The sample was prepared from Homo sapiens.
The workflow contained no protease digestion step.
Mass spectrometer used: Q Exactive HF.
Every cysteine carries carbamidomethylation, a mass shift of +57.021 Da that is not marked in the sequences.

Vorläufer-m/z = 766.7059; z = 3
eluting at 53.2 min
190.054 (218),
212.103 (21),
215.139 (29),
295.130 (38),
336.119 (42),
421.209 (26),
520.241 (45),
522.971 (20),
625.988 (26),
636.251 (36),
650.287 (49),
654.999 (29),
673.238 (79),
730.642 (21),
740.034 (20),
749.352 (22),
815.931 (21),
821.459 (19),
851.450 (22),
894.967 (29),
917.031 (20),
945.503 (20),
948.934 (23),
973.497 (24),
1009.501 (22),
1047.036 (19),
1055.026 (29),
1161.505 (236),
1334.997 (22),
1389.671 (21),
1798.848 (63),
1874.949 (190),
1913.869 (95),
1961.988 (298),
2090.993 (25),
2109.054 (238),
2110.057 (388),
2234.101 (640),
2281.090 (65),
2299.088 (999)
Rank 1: [Acetyl]-M[Oxidation]FSSSAKIVKPNGEKPDEFE
Estimated probability: 90%
Alternatives: none found
Mods: acetylation on the N-terminus and oxidation on M1
Calculated monoisotopic mass: 2297.0886 Da
Precursor error: +3.2 ppm
Backbone bonds with an ion: 7 of 19
From protein: Small ribosomal subunit protein eS7 (RPS7, P62081)
Protein's organism: Homo sapiens
Annotation: b1+ (190.054) | y2+ (295.130) | y5+ (636.251) | b9-CH4SO+ (945.503) | b9+ (1009.501) | y19++ (1055.026) | y10+ (1161.505) | b17+ (1874.949) | y18+ (1961.988) | y19+ (2109.054) | y19+ iso1 (2110.057)